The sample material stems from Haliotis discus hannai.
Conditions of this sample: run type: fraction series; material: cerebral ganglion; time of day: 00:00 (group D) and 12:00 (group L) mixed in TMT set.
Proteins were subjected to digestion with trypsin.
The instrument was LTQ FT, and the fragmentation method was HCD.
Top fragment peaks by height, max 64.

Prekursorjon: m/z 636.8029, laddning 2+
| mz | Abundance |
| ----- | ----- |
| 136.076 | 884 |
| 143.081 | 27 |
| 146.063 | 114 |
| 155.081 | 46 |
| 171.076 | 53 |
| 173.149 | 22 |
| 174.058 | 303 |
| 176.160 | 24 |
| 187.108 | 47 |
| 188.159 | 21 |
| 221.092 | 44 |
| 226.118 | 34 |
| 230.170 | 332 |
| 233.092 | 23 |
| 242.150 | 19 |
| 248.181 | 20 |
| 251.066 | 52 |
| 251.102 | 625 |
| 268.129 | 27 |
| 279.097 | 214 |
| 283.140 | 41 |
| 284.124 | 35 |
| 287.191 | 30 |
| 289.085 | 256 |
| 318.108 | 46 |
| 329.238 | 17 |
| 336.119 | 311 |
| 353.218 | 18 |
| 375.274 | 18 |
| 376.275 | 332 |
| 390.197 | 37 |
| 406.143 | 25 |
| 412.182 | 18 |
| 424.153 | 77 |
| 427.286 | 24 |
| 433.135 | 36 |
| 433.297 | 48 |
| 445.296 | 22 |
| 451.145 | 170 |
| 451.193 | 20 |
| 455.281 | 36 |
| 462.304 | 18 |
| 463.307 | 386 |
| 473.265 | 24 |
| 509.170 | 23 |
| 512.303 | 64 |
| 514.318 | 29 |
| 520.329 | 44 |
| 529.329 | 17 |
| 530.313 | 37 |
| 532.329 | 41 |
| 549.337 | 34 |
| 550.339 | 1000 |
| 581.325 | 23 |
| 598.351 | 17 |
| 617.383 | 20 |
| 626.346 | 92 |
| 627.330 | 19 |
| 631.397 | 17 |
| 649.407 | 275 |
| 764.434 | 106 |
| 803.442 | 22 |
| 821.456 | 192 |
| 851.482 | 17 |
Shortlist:
  (ac)-MDYGDVSSK(tmt) (prob. 99%)
Mods: acetylation on the N-terminus and a TMT 6/10/11-plex tag on K9
Elemental formula: C51[13C]4H86N11[15N]O20S
Precursor error: +0.5 ppm
Cleavages seen: 8 of 8
From protein: Paramyosin (A0A286QYA2)
Observed mass: 1271.591 Da
Order not fixed by the main ion series: none
Explained peaks: 136.076 is Y immonium | 146.063 is a1 | 174.058 is b1 | 187.108 is internal VS | 221.092 is internal YG | 230.170 is whole tag | 251.102 is internal DY-CO | 279.097 is internal DY | 289.085 is b2 | 336.119 is internal DYG | 376.275 is y1 | 424.153 is a3 | 445.296 is y2-H2O | 451.145 is internal DYGD | 463.307 is y2 | 509.170 is b4 | 532.329 is y3-H2O | 550.339 is y3 | 631.397 is y4-H2O | 649.407 is y4 | 764.434 is y5 | 803.442 is y6-H2O | 821.456 is y6